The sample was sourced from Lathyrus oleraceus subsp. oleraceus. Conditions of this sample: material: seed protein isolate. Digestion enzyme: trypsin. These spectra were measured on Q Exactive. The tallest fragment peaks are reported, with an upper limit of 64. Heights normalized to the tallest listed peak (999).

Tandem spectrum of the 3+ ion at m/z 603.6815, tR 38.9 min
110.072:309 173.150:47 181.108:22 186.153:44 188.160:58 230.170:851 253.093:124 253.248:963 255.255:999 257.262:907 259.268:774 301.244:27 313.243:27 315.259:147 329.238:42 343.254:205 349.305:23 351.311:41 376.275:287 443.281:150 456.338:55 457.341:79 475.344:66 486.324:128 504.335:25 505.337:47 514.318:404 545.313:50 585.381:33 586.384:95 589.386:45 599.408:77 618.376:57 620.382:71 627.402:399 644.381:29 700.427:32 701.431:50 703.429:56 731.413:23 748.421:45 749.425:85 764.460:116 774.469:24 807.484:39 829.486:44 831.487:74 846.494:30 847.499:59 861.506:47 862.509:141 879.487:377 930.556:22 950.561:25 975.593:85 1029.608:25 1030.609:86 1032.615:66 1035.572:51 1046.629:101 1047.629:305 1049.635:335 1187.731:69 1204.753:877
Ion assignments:
* 376.275 = y1
* 475.344 = y2
* 589.386 = y3
* 703.429 = y4
* 774.469 = y5
* 831.487 = y6
* 930.556 = y7
* 329.238 = b1
* 443.281 = b2
* 514.318 = b3
* 627.402 = b4
* 764.460 = b5
* 879.487 = b6
* 1035.572 = b8
* 301.244 = a1
* 486.324 = a3
* 599.408 = a4
* 110.072 = immonium H
* 230.170 = cleaved tag
Assignment: (+229.16)-VNAIHDVGANNVK(+229.16)
P(correct): 0.90
Monoisotopic mass: 1808.0310 Da | Precursor error: -4.6 ppm